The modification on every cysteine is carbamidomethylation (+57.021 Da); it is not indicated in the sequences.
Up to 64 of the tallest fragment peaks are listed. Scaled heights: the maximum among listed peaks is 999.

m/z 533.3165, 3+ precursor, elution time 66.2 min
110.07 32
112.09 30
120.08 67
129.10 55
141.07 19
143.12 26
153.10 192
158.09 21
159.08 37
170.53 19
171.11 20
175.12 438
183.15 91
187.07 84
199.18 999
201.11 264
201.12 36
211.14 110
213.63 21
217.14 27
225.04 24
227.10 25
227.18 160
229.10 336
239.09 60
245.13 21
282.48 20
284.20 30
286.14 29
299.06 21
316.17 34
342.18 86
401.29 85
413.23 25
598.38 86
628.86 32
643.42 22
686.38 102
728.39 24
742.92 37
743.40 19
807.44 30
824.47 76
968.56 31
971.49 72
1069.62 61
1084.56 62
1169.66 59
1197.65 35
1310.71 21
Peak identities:
- 175.12: y1 +R
- 401.29: y3 +IL
- 643.42: y5 +LE
- 686.38: y12^2
- 742.92: y13^2 +I
- 227.18: b2 +II
- 284.20: b3 +G
- 1197.65: b11
- 1310.71: b12 +I
- 158.09: y1-17
- 968.56: y8-17
- 1069.62: y9-17
- 199.18: a2
- 1169.66: a11
- 143.12: int IG-28
- 159.08: int GE-28
- 171.11: int IG
- 187.07: int GE
- 201.12: int VT
- 286.14: int GEV
- 112.09: immonium R-17
Assignment: IIGEVTADRLEILR, probability 0.99
Mods: none; Elemental formula: C70H124N20O22; Monoisotopic mass: 1596.9199 Da; Explained intensity: 55%; Backbone bonds with an ion: 7 of 13; Protein match: Glutamine-hydrolyzing GMP synthase (guaA, A0ACD4B9A3); Protein positions: 414-427

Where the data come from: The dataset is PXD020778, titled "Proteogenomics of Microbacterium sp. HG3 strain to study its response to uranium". The biological source of the sample is Microbacterium sp. Recorded for this sample: strain: HG3. Protein cleavage by trypsin. Instrument | Q Exactive HF.